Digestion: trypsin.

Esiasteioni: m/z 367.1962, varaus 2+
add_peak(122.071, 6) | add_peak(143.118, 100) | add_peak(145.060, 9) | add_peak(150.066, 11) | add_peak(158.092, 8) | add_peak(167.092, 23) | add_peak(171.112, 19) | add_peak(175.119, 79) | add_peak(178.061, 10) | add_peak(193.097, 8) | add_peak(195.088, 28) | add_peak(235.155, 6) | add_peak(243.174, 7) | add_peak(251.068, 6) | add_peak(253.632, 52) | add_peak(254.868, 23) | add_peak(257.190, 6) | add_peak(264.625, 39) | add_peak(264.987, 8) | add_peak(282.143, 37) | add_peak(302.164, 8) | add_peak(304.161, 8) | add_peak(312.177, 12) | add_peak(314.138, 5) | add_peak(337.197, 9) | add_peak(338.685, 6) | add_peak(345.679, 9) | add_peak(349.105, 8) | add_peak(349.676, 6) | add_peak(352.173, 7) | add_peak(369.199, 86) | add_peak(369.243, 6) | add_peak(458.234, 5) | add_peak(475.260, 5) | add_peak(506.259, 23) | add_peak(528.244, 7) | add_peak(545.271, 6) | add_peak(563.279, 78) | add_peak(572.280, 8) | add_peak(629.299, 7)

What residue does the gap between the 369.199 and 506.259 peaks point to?
Subtraction gives 137.060, which matches the residue mass of histidine (H) (137.059).

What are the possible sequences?
GLGHGHR
Probability correct: 0.99

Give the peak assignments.
175.119,y1
312.177,y2
369.199,y3
506.259,y4
253.632,y4^2
563.279,y5
282.143,y5^2
338.685,y6^2
171.112,b2
158.092,y1-NH3
352.173,y3-NH3
143.118,a2
167.092,int. GH-CO
195.088,int. GH

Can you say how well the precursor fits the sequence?
Calc. m/z 367.1963, error -0.1 ppm.